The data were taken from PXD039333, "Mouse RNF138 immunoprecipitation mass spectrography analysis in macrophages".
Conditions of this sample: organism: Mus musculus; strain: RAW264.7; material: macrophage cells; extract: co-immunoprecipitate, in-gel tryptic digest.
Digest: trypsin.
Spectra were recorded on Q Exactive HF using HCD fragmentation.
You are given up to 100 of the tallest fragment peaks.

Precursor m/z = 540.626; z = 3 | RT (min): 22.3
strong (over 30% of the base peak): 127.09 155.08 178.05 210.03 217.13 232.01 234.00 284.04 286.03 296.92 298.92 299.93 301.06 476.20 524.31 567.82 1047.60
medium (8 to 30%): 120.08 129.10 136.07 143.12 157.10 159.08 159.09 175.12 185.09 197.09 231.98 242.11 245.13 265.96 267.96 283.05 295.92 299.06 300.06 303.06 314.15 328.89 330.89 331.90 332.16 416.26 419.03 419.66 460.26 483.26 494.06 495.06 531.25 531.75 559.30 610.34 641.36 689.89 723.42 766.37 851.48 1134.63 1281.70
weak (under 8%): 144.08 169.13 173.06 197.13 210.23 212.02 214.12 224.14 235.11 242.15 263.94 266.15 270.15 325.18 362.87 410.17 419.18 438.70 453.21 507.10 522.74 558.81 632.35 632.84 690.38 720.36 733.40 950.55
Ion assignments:
m/z 120.08: F immonium
m/z 127.09: a2
m/z 155.08: b2
m/z 175.12: y1
m/z 214.12: a3
m/z 242.11: b3
m/z 314.15: int(SPF-H2O)
m/z 325.18: int(PVQ)
m/z 332.16: int(SPF)
m/z 416.26: y3
m/z 460.26: y11^3
m/z 524.31: y8^2
m/z 559.30: y9-NH3^2
m/z 567.82: y9^2
m/z 610.34: y4
m/z 632.35: y10-H2O^2
m/z 632.84: y10-NH3^2
m/z 641.36: y10^2
m/z 723.42: y5
m/z 733.40: y12^2
m/z 851.48: y6
m/z 950.55: y7
m/z 1047.60: y8
m/z 1134.63: y9
m/z 1281.70: y10
Proposed peptide: GPSPFSPVQLH(cam)QLR
Chance of being right: 0.90
Mods: carbamidomethylation on H11
Monoisotopic mass: 1618.8580 Da
Bond coverage: 11 of 13
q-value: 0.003
Observed mass: 1618.856 Da
Residues whose order the peaks leave open: G1-P2, Q12-L13